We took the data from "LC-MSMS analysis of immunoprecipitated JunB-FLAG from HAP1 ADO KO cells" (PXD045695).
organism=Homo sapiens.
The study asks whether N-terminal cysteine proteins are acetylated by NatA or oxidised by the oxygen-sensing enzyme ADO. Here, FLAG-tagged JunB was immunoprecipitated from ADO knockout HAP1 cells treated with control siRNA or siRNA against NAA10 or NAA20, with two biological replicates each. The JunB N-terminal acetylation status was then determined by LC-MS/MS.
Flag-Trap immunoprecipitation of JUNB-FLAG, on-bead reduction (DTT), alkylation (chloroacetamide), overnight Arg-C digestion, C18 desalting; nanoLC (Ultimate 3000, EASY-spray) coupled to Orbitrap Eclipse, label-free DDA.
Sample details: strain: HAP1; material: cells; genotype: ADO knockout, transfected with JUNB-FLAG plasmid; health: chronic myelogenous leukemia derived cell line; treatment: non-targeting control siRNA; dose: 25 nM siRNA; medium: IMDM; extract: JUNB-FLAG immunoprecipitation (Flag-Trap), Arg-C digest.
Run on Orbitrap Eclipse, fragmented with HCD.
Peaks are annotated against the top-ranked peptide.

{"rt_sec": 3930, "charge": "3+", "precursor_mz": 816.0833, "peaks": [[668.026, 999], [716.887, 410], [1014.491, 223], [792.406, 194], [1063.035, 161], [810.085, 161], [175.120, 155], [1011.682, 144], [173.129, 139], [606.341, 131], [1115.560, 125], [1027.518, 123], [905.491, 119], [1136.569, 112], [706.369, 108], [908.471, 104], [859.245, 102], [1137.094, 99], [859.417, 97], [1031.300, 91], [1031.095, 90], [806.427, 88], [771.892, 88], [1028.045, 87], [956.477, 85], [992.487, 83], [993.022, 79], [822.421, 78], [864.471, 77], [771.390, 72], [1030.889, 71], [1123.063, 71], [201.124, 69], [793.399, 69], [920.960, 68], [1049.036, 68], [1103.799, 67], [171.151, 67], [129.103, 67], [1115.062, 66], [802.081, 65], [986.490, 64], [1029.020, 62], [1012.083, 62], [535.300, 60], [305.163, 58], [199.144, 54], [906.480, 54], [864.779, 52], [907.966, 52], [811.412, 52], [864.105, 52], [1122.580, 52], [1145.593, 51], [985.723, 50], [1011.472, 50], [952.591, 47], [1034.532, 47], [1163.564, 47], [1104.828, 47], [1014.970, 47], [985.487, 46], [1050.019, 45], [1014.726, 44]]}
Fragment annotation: 175.120 is y1 +R, 535.300 is y5, 606.341 is y6 +A, 792.406 is y8 +GE, 905.491 is y9 +L, 1034.532 is y10 +E, 1163.564 is y11 +E, 716.887 is y13++ +LR, 706.369 is y19+++, 201.124 is b2 +SL, 1014.491 is b9, 771.390 is b13++, 920.960 is b16++ +LGE, 956.477 is b17++ +A, 1027.518 is b19++ +AA, 1063.035 is b20++ +A, 1136.569 is b21++ +F, 305.163 is y2-NH3, 907.966 is y16-NH3++, 993.022 is y18-NH3++, 1115.062 is y20-NH3++, 173.129 is a2, 986.490 is a9, 810.085 is precursor-H2O+++, 771.892 is b13++ isotope, 908.471 is y16-NH3++ isotope, 1115.560 is y20-NH3++ isotope
ID: SLEDGLNRELREELGEAAAAFR [secure]
Modified residues: none
Molecular formula: C103H168N32O37
Calculated monoisotopic mass: 2445.2248 Da
Error: +1.3 ppm
Intensity explained: 48%
Bonds covered: 12 of 21
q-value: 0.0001
Precursor neutral mass: 2445.228 Da
Order taken from the database: S1-L2, D4-E9, L10-R11, G15-E16